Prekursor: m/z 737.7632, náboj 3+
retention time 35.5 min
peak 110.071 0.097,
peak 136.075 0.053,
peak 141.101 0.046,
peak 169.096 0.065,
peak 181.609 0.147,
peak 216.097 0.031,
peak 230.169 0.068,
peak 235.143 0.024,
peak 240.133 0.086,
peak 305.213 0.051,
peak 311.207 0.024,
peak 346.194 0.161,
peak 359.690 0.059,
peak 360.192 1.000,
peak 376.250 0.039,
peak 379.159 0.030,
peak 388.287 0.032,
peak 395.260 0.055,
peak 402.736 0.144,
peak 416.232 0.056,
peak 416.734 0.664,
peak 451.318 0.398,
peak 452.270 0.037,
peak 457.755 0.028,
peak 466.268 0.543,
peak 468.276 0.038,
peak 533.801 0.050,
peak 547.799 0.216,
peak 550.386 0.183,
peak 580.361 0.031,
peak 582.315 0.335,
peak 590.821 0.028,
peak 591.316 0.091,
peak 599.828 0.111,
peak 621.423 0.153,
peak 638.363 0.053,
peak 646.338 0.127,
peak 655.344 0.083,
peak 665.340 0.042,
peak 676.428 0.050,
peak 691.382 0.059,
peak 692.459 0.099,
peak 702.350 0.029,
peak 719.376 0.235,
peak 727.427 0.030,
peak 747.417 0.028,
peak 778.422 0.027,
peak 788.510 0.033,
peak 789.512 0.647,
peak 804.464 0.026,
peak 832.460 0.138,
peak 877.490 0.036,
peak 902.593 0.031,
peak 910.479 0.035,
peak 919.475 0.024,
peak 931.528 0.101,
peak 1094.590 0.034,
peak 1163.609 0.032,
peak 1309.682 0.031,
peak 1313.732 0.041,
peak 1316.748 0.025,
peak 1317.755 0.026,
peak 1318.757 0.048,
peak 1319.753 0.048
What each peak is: 360.19 (b3^2), 416.73 (b4^2), 789.51 (y5), 466.27 (b5^2), 451.32 (y1), 582.32 (b2), 719.38 (b3), 547.80 (b6^2), 550.39 (y2), 621.42 (y3), 832.46 (b4), 646.34 (b8-18^2), 931.53 (b5), 692.46 (y4), 110.07 (Imm-H), 591.32 (b7^2), 240.13 (int(PAA)), 655.34 (b8^2), 169.10 (int(PA)), 691.38 (a3), 395.26 (y5^2), 136.08 (Imm-Y), 305.21 (intact tag), 141.10 (int(PA-28)), 468.28 (b1), 1094.59 (b6), 1163.61 (b7-18), 902.59 (y6), 216.10 (int(SQ)), 1309.68 (b8), 379.16 (int(YSQ)), 702.35 (b3-17), 457.76 (b5-17^2), 804.46 (a4)
Possible sequences:
#1 (+304.21)-YNHLVYSQIPAAVK(+304.21)	99%
Chemical formula: C91[13C]14H165N21[15N]4O26
Monoisotopic mass: 2210.2709 Da
Mass error: -1.4 ppm
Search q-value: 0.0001
Taxon: Homo sapiens
Precursor neutral mass: 2210.268 Da
Residues whose order the peaks leave open: none

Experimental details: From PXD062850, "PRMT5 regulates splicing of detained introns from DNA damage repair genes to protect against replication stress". Species sampled: Homo sapiens. Sample conditions: material: Merkel cell carcinoma cells. Protease used: trypsin. Tandem mass spectra were obtained on Orbitrap Eclipse by means of HCD fragmentation.